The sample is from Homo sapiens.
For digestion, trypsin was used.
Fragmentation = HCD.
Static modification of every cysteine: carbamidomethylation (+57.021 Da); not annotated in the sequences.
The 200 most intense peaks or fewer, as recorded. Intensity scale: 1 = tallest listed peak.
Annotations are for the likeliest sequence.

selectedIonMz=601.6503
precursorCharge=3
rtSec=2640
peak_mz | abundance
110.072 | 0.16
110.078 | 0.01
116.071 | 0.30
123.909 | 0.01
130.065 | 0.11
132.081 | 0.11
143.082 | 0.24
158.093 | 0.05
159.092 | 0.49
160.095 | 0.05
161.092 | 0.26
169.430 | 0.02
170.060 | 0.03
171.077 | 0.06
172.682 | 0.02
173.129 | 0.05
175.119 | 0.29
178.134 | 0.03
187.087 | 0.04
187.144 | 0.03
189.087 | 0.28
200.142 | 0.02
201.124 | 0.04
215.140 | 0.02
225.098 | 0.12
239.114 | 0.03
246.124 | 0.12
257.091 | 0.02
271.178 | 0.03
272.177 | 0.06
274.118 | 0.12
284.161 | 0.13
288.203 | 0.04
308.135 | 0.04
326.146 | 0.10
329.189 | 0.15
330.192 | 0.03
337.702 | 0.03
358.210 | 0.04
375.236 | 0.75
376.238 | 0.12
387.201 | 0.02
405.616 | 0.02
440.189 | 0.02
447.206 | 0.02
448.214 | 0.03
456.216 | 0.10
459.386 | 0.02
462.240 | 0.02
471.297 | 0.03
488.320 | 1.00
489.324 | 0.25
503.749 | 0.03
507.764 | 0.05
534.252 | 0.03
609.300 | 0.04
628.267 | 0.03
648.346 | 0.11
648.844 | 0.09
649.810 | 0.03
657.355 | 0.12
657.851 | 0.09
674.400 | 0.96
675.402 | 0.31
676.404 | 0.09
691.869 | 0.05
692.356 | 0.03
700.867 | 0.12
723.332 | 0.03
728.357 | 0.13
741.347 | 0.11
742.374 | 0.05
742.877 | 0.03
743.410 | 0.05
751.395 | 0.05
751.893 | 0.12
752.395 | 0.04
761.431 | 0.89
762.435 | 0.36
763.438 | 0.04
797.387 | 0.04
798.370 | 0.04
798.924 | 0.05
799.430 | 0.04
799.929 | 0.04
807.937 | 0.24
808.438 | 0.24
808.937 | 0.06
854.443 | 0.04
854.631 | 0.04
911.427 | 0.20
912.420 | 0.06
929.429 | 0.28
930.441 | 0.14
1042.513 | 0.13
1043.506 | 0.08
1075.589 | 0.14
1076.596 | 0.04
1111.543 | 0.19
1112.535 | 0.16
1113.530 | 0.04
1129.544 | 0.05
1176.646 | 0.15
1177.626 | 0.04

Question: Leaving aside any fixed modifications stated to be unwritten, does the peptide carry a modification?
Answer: No.

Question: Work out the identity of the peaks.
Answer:
488.320,y4
674.400,y5
761.431,y6
375.236,y3
159.092,Imm-W
762.435,y6+i
675.402,y5+i
175.119,y1
929.429,b9
189.087,b2
161.092,a2
489.324,y4+i
807.937,y14²⁺
808.438,y14²⁺+i
911.427,b9-H2O
1111.543,b11-H2O
110.072,Imm-H
329.189,y5-NH3²⁺
1176.646,y10
1075.589,y9
1042.513,b10
284.161,b3-H2O
728.357,b7
225.098,int SH
657.355,y11²⁺
246.124,int SW-CO
274.118,int SW
376.238,y3+i
700.867,y12²⁺
648.346,y11-H2O²⁺
456.216,b9-H2O²⁺
326.146,int TSH
657.851,y11²⁺+i
676.404,y5+2i
648.844,y11-H2O²⁺+i
808.937,y14²⁺+2i
171.077,b2-H2O
798.924,y14-H2O²⁺
1129.544,b11
751.395,y13²⁺
173.129,int LS-CO
691.869,y12-H2O²⁺
160.095,Imm-W+i
158.093,y1-NH3
763.438,y6+2i
609.300,b6-H2O
799.430,y14-H2O²⁺+i
308.135,int TSH-H2O
201.124,int LS
358.210,y3-NH3
799.929,y14-H2O²⁺+2i
288.203,y2
1076.596,y9+i
797.387,b8-H2O
692.356,y12-NH3²⁺
239.114,int HT
271.178,y2-NH3
471.297,y4-NH3
337.702,y5²⁺
187.144,int TL-CO
649.810,b12-NH3²⁺
440.189,int HTSN
387.201,int LSW
215.140,int TL

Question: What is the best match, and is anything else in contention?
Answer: STLTSHTSNLSWISIR 99%

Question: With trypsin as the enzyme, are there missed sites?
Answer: No site was missed.